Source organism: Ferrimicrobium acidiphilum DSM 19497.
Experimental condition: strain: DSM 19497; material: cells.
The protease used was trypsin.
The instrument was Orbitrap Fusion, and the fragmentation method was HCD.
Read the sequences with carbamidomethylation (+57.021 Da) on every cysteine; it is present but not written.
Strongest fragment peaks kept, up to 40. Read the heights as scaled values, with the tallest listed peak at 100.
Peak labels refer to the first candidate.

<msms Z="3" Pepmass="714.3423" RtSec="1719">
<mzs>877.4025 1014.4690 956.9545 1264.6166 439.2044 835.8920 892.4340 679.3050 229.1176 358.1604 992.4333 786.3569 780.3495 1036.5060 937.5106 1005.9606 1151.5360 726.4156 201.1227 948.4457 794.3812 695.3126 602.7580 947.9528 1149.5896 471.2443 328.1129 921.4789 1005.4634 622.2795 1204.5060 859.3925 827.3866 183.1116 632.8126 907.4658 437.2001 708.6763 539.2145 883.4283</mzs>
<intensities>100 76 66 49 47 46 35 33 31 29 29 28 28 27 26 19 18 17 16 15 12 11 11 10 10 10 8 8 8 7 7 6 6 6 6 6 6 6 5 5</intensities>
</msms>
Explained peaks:
mz,ion
437.20,y3 +MMR
622.28,y5 +NA
679.31,y6 +G
780.35,y7 +T
877.40,y8 +P
439.20,y8^2
992.43,y9 +D
1204.51,y11 +PD
602.76,y11^2
786.36,y14^2 +RPN
835.89,y15^2 +V
892.43,y16^2 +L
956.95,y17^2 +E
1014.47,y18^2 +D
229.12,b2 +ID
358.16,b3 +E
471.24,b4 +L
726.42,b6 +VR
937.51,b8 +PN
1149.59,b10 +PD
1264.62,b11 +D
632.81,b11^2
859.39,y8-18
883.43,y16-18^2
947.95,y17-18^2
948.45,y17-17^2
1005.46,y18-18^2
1005.96,y18-17^2
201.12,a2
328.11,int PDD
Suggested sequence: IDELVRPNPDDPTGNAMMR
Match confidence: 99%
Mods: none
Calculated monoisotopic mass: 2140.0041 Da
Precursor mass error: +0.4 ppm
Intensity explained: 88%
Bond coverage: 13 of 18
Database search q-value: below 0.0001
From protein: Isoleucine--tRNA ligase (ileS, A0A0D8FWJ5)
Order not fixed by the main ion series: P7-N8, P9-D10, N15-A16, M17-R19